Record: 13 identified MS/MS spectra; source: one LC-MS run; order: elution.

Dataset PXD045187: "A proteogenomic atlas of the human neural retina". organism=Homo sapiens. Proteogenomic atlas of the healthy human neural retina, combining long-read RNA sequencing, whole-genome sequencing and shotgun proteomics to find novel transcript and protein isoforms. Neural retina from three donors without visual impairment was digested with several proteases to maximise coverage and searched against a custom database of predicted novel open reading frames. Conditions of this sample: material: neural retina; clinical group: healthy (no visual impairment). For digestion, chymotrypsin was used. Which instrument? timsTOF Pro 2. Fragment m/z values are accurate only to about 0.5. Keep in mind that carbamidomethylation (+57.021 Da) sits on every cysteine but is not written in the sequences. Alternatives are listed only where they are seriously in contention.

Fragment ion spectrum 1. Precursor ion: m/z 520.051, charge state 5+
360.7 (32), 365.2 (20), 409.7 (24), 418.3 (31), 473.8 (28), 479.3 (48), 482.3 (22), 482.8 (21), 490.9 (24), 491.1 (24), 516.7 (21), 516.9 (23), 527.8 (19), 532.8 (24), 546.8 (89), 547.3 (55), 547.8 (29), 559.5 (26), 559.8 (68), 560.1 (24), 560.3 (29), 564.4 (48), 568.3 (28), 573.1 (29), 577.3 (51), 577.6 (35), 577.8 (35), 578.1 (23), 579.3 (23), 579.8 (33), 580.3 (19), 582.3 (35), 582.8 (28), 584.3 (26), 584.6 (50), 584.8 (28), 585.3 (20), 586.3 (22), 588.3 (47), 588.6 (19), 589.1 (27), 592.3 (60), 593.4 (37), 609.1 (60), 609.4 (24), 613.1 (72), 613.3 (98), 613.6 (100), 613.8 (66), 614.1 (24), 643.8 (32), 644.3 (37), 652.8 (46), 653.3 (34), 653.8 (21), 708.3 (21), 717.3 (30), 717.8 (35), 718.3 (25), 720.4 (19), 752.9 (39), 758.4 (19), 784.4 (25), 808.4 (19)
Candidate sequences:
1. ARHNLKDAGEAEEGKRDKNDVDE: 99%
Bond coverage: 8 of 22; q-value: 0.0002; Protein's organism: Homo sapiens; Residues the ladder does not order: A1-H3, D7-G9, E13-E23
Peak assignments: y11++ 652.8 | y12++ 717.3 | y13++ 752.9 | b3 365.2 | b4 479.3 | b5 592.3 | b6 720.4 | b9++ 482.3 | b10++ 546.8 | b11++ 582.3 | precursor-H2O^5 516.7

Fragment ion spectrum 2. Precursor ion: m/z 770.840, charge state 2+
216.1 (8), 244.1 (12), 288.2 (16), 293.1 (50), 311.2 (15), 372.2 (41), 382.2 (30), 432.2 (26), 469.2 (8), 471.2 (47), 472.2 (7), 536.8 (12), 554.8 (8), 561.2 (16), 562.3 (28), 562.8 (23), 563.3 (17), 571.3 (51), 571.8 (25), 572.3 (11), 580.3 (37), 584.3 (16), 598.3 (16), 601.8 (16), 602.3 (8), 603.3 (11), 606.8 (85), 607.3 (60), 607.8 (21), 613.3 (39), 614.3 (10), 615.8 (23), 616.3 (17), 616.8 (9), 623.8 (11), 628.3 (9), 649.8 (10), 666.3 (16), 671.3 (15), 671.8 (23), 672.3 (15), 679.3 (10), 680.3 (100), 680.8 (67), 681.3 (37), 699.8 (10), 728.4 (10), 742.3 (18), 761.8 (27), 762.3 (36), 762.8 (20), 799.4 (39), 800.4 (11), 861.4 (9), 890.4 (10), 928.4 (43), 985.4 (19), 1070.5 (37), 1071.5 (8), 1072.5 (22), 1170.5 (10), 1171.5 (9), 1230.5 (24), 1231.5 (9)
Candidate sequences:
1. NEQVKEAEGSSAEY: 99%
Bond coverage: 11 of 13; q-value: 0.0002; Protein's organism: Homo sapiens; Residues the ladder does not order: N1-E2, K5-E6
Peak assignments: y2 311.2 | y3 382.2 | y4 469.2 | y6 613.3 | y7 742.3 | y10 1070.5 | b2 244.1 | b3 372.2 | b4 471.2 | b6 728.4 | b7 799.4 | b8 928.4 | b9 985.4 | b10 1072.5 | b10++ 536.8 | b11++ 580.3 | b12 1230.5 | b12++ 615.8 | b13++ 680.3 | y2-H2O 293.1 | a2 216.1 | precursor-H2O++ 761.8 | b4 M+1 472.2 | y6 M+1 614.3 | b7 M+1 800.4 | y10 M+1 1071.5 | b12 M+1 1231.5

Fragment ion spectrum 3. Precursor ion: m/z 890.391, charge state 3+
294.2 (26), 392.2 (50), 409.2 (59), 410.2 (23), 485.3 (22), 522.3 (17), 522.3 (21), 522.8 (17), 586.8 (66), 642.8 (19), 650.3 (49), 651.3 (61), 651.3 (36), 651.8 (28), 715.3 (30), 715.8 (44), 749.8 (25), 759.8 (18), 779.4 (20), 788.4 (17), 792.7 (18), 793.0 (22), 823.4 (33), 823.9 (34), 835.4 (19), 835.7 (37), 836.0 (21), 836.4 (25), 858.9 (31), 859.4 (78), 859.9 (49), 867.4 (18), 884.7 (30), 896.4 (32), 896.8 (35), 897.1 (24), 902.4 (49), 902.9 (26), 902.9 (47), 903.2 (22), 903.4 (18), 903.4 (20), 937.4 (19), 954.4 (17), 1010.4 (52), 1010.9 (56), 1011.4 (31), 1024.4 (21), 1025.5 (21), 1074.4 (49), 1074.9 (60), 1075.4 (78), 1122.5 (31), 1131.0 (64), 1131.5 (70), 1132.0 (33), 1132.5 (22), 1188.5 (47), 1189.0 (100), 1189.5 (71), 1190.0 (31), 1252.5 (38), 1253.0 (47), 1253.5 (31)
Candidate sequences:
1. SQNAGQKNQSEEQSEASSEQLDQF: 99%
Bond coverage: 12 of 23; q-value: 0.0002; Protein's organism: Homo sapiens; Residues the ladder does not order: S1-E11, S14-E15
Peak assignments: y2 294.2 | y3 409.2 | y4 522.3 | y5 650.3 | y6 779.4 | y9 1024.4 | b11++ 586.8 | b12++ 651.3 | b13++ 715.3 | b15++ 823.4 | b16++ 858.9 | b17++ 902.4 | b19++ 1010.9 | b20++ 1074.9 | b21++ 1131.5 | b22++ 1189.0 | b23++ 1253.0 | b10-H2O 1025.5 | b14-H2O++ 749.8 | precursor-H2O+++ 884.7 | y3 M+1 410.2

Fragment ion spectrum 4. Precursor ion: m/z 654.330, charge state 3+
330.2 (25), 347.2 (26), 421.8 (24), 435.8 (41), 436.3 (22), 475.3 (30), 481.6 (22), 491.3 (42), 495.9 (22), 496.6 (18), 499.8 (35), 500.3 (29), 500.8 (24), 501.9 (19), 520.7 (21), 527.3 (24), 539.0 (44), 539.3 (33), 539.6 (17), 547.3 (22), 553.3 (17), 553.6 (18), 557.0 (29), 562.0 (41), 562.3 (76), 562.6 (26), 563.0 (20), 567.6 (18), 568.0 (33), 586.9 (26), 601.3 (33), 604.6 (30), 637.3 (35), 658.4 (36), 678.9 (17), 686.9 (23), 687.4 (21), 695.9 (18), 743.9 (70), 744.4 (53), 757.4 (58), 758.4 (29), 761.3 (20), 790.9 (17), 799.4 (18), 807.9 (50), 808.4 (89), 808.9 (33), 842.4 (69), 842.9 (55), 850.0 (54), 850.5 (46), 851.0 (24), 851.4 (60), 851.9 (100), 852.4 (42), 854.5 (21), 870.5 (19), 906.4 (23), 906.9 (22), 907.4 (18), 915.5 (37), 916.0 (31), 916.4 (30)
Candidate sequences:
1. NKKDSALIQMADGNQSQL: 99%
Bond coverage: 10 of 17; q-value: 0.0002; Protein's organism: Homo sapiens; Residues the ladder does not order: N1-L7, M10-A11
Peak assignments: y3 347.2 | y4 475.3 | y7 761.3 | b7 757.4 | b8 870.5 | b8++ 435.8 | b9++ 499.8 | b12++ 658.4 | b13++ 686.9 | b14++ 743.9 | b15++ 807.9 | b16++ 851.9 | b17++ 915.5 | y3-NH3 330.2 | b7 M+1 758.4

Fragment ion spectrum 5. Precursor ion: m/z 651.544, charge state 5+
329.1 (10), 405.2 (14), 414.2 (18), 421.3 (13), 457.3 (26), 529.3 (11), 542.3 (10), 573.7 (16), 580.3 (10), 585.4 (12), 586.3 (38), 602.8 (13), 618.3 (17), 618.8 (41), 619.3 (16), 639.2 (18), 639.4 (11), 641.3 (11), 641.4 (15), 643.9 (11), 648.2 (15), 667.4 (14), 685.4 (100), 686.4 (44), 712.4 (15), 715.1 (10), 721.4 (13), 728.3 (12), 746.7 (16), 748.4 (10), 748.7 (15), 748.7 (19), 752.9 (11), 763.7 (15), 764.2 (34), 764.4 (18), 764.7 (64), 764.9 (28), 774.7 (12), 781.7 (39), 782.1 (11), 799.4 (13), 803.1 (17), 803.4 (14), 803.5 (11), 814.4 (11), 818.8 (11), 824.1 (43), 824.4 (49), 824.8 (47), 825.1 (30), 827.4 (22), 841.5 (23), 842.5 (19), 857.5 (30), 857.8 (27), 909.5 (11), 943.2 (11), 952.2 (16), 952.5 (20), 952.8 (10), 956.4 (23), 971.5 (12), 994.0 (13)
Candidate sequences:
1. SIAKEGVVGAVEKTKQGVTEAAEKTKEGVM[Oxidation]Y: 90%
Bond coverage: 8 of 30; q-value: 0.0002; Protein's organism: Homo sapiens; Residues the ladder does not order: S1-E5, V11-E23, K24-V29, M30-Y31
Peak assignments: y2 329.1 | y8 971.5 | y21+++ 781.7 | y23+++ 824.1 | b5 529.3 | b6 586.3 | b7 685.4 | b9 841.5 | b9++ 421.3 | b7-H2O 667.4 | y17++ or b28+++ 943.2 | precursor-H2O^5 648.2 | b7 M+1 686.4

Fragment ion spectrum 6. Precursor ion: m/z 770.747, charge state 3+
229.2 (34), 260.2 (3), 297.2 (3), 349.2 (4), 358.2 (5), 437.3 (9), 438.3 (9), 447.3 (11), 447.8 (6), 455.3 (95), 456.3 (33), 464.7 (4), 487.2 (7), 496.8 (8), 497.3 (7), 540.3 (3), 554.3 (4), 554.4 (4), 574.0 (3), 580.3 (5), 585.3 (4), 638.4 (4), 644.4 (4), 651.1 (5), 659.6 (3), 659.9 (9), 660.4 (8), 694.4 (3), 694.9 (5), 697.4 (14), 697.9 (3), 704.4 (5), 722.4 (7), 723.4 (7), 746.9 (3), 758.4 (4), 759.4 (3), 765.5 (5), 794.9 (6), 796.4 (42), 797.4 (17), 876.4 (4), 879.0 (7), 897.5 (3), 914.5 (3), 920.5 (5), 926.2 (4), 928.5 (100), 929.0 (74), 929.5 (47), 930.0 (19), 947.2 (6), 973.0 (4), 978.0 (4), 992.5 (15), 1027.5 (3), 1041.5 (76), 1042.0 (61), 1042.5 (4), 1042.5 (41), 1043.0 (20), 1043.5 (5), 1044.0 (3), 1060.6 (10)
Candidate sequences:
1. KDQDPLVPVPAKDQGPAVPEPL: 99%
Bond coverage: 10 of 21; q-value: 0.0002; Protein's organism: Homo sapiens; Residues the ladder does not order: K1-D4, P5-L6, P10-G15, P16-A17, P21-L22
Peak assignments: y2 229.2 | y3 358.2 | y4 455.3 | y5 554.4 | y7 722.4 | y13++ 659.9 | b4 487.2 | b6 697.4 | b6++ 349.2 | b7 796.4 | b8++ 447.3 | b9 992.5 | b9++ 496.8 | b15++ 794.9 | b17++ 879.0 | b18++ 928.5 | b20++ 1041.5 | y4-H2O 437.3 | y7-H2O 704.4 | y4 M+1 456.3 | b7 M+1 797.4

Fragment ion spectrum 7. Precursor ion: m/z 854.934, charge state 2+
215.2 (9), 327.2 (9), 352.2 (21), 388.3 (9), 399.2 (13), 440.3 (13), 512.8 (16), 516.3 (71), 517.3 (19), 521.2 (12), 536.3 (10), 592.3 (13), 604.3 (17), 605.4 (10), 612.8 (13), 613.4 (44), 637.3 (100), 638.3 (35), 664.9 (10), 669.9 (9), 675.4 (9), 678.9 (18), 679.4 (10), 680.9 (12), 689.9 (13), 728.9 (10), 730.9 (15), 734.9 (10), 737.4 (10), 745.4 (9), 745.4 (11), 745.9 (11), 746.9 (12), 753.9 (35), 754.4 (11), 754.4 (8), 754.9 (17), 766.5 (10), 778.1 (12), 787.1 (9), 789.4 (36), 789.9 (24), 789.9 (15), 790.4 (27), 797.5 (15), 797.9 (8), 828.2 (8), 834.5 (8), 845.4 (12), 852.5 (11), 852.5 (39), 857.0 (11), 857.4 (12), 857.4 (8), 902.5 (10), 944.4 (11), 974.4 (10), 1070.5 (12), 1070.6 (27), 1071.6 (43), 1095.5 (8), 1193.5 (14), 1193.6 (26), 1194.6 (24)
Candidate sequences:
1. KPTLPDLSPDEPSEAL: 90%
Bond coverage: 7 of 15; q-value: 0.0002; Protein's organism: Homo sapiens; Residues the ladder does not order: K1-T3, P5-L7, P9-E11, P12-E14
Peak assignments: y5 516.3 | y8 857.4 | y9 944.4 | b3 327.2 | b4 440.3 | b8 852.5 | b11 1193.6 | b14++ 753.9 | b15++ 789.4 | b8-H2O 834.5 | y5 M+1 517.3 | b11 M+1 1194.6

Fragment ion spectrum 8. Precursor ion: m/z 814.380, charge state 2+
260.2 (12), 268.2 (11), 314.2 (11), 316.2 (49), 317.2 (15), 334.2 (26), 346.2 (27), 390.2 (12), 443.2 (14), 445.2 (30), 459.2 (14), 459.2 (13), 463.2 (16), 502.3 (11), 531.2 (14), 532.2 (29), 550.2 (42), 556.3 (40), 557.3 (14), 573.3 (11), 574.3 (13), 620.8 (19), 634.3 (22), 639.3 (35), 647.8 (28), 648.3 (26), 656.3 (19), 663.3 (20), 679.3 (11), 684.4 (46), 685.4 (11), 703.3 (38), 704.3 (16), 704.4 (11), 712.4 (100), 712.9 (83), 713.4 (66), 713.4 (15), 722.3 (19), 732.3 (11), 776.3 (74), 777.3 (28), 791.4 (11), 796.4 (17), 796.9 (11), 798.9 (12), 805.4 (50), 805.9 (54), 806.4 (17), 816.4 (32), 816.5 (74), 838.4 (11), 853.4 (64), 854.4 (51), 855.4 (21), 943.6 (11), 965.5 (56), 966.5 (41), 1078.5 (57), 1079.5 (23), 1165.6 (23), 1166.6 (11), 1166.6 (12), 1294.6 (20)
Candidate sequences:
1. LATEGDHLQLSEEW: 99%
Bond coverage: 7 of 13; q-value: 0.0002; Protein's organism: Homo sapiens; Residues the ladder does not order: L1-A2, T3-L8
Peak assignments: y2 334.2 | y3 463.2 | y4 550.2 | y5 663.3 | y6 791.4 | y12++ 722.3 | b9 965.5 | b10 1078.5 | b11 1165.6 | b12 1294.6 | b13++ 712.4 | y4-H2O 532.2 | b3-H2O 268.2 | precursor-H2O++ 805.4 | b9 M+1 966.5 | b10 M+1 1079.5 | b11 M+1 1166.6

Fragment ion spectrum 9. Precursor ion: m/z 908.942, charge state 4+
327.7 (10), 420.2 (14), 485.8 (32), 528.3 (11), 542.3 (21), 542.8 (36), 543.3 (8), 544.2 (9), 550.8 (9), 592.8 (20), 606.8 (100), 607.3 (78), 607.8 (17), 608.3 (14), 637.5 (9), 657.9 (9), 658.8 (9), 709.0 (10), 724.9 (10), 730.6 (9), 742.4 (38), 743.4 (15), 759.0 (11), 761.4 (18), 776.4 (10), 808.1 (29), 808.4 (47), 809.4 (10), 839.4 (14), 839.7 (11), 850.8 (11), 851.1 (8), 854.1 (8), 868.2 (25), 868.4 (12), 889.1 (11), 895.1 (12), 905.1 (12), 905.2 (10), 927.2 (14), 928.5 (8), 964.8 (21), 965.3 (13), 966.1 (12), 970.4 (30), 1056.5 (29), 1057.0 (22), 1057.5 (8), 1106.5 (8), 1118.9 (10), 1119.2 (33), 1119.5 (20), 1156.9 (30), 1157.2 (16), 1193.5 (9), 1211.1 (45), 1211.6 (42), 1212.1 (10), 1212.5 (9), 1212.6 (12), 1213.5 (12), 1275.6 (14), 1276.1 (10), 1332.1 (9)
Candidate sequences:
1. AARQEDAPMIEPLVPEETKQSSGEKLMDGSEIF: 90%
Bond coverage: 8 of 32; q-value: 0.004; Protein's organism: Homo sapiens; Residues the ladder does not order: A1-A7, P12-V14, P15-E31
Peak assignments: y19++ 1056.5 | y22++ 1211.1 | y22+++ 808.1 | y23++ 1275.6 | y23+++ 851.1 | y24++ 1332.1 | y26+++ 964.8 | b7 742.4 | b8 839.4 | b8++ 420.2 | b9 970.4 | b9++ 485.8 | b10++ 542.3 | b11++ 606.8 | b14++ 761.4 | b31+++ 1119.2 | b32+++ 1156.9 | a5 528.3 | b7 M+1 743.4

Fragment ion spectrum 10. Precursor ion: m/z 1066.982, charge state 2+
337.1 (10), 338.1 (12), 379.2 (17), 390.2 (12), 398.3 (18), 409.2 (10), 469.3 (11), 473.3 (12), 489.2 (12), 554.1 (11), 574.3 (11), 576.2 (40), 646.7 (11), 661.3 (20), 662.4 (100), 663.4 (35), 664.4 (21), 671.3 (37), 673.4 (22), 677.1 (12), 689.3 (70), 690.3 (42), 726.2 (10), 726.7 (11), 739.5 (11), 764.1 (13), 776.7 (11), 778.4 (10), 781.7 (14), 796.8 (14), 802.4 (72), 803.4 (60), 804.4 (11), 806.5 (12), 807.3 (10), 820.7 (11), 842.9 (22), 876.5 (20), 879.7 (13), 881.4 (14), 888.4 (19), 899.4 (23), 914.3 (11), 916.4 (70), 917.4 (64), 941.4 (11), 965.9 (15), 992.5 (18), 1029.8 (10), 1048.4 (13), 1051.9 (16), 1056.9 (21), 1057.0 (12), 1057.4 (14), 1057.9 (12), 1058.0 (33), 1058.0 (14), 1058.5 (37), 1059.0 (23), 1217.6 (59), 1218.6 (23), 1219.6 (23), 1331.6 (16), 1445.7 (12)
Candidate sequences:
1. SEDDEIINPEDVDPSVGRF: 90%
Bond coverage: 7 of 18; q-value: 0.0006; Protein's organism: Homo sapiens; Residues the ladder does not order: S1-E5, P9-D11, V12-D13, P14-V16, G17-F19
Peak assignments: y3 379.2 | y6 662.4 | y8 876.5 | y11 1217.6 | y12 1331.6 | b5 576.2 | b6 689.3 | b7 802.4 | b8 916.4 | b6-H2O 671.3 | b8-NH3 899.4 | a6 661.3 | a8 888.4 | precursor-H2O++ 1058.5 | y6 M+1 663.4 | y11 M+1 1218.6

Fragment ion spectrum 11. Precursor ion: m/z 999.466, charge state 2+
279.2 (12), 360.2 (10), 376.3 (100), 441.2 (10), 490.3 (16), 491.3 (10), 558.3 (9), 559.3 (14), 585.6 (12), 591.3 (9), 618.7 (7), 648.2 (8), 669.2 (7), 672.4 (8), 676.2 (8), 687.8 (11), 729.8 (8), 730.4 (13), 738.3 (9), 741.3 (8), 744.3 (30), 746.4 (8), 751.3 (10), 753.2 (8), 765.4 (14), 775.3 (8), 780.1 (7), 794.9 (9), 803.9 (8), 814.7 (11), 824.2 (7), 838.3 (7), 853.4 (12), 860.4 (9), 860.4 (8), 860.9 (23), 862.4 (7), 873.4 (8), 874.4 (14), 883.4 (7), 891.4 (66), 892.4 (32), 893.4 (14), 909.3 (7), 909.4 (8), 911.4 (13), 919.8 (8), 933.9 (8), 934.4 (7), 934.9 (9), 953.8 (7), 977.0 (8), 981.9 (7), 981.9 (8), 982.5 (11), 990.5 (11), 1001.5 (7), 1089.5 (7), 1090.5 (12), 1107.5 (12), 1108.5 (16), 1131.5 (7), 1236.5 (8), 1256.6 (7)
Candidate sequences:
1. MTGAPTGQFPTGSSSTNPFL: 90%
Bond coverage: 9 of 19; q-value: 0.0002; Protein's organism: Homo sapiens; Residues the ladder does not order: M1-T6, G7-Q8, P10-T11, G12-S13, F19-L20
Peak assignments: y2 279.2 | y3 376.3 | y4 490.3 | y5 591.3 | y7 765.4 | y9 909.4 | y11 1107.5 | b6 559.3 | b8 744.3 | b9 891.4 | b11 1089.5 | y11-NH3 1090.5 | y12-H2O 1236.5 | b5-NH3 441.2 | b9-H2O 873.4 | b9-NH3 874.4 | precursor-H2O++ 990.5 | b9 M+1 892.4

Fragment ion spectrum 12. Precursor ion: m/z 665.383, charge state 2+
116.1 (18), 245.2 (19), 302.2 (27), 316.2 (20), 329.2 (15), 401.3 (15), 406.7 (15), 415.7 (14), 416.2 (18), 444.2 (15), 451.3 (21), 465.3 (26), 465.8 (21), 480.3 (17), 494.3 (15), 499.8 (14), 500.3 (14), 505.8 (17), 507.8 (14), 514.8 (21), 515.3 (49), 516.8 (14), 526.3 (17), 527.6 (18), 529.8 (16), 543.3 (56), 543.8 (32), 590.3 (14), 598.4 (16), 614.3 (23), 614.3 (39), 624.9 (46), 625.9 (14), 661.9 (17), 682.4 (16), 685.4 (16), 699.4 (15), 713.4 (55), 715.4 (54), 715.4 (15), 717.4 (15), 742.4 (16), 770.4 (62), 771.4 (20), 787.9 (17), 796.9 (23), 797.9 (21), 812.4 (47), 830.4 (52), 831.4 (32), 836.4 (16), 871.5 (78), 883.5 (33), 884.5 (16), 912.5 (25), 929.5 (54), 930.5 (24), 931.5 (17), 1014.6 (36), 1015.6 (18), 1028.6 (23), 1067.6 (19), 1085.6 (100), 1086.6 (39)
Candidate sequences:
1. TITPSTTQVVGIL: 90%
2. LYHVM[Oxidation]GLVVGIL: 10%
Bond coverage: 4 of 12; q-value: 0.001; Protein's organism: Homo sapiens; Residues the ladder does not order: T1-T3, P4-V9
Peak assignments for the first candidate: y2 245.2 | y3 302.2 | y4 401.3 | y10 1014.6 | b3 316.2 | b9 929.5 | b10 1028.6 | b11 1085.6 | b8-H2O 812.4 | b9-NH3 912.5 | b11-H2O 1067.6 | b5 or y5 500.3 | y8 or b8 830.4 | b9 M+1 930.5 | y10 M+1 1015.6 | b11 M+1 1086.6

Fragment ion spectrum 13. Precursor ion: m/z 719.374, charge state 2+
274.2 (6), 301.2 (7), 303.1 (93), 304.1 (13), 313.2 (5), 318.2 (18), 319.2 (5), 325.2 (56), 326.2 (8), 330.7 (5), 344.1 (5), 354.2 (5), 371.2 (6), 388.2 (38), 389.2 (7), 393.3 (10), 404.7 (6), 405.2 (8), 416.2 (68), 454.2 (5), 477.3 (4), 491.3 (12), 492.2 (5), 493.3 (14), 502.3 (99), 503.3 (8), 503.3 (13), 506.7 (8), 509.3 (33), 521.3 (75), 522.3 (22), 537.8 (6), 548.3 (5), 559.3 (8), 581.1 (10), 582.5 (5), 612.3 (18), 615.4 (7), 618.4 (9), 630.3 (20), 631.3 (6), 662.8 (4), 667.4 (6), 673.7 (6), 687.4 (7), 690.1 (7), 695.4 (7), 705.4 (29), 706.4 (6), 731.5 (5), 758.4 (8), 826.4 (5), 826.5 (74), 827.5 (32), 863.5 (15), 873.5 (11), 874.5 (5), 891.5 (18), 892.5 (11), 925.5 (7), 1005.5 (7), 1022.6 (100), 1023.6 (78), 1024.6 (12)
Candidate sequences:
1. [Acetyl]-MEIPVPVQPSWL: 99%
Bond coverage: 8 of 11; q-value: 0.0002; Protein's organism: Homo sapiens; Residues the ladder does not order: M1-E2, P6-V7, W11-L12
Peak assignments: y2 318.2 | y3 405.2 | y4 502.3 | y5 630.3 | y7 826.5 | y8 925.5 | y9 1022.6 | b2 303.1 | b3 416.2 | b5 612.3 | y2-NH3 301.2 | a3 388.2 | y4 M+1 503.3 | y5 M+1 631.3 | y7 M+1 827.5 | y9 M+1 1023.6